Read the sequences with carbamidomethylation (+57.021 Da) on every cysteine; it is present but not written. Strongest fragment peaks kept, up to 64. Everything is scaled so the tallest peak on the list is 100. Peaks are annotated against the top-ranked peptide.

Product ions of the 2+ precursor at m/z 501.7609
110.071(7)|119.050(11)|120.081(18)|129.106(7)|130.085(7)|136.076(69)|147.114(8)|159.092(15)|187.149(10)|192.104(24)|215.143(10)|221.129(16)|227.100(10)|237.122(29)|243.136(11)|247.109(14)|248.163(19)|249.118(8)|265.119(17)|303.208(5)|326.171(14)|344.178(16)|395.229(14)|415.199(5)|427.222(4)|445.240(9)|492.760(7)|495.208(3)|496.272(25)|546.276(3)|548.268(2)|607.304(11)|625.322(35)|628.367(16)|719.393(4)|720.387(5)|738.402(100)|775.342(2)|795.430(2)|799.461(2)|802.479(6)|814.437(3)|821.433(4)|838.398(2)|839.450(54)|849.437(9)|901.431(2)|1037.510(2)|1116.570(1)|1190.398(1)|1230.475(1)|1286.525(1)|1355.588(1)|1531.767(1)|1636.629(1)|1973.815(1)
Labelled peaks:
147.114,y1
248.163,y2
395.229,y3
496.272,y4
625.322,y5
738.402,y6
839.450,y7
265.119,b2
130.085,y1-17
607.304,y5-18
720.387,y6-18
821.433,y7-18
247.109,b2-18
838.398,b7-18
237.122,a2
492.760,precursor-18(2+)
243.136,int(IE)
120.081,imm(F)
136.076,imm(Y)
Assignment: YTIETFTK, confident
Molecular formula: C47H71N9O15 | Calculated monoisotopic mass: 1001.5070 Da | Matched intensity: 65% | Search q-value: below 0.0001 | Measured neutral mass: 1001.507 Da | Residues whose order the peaks leave open: none

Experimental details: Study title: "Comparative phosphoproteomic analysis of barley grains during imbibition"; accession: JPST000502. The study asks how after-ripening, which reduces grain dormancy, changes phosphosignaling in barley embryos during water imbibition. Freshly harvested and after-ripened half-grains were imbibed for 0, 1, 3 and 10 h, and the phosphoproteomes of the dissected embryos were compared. Sample details: organism: Hordeum vulgare; strain: Golden Promise; material: embryo; extract: phosphopeptide enrichment (HAMMOC, titania). The peptides result from digestion with trypsin. Acquired on TripleTOF 5600.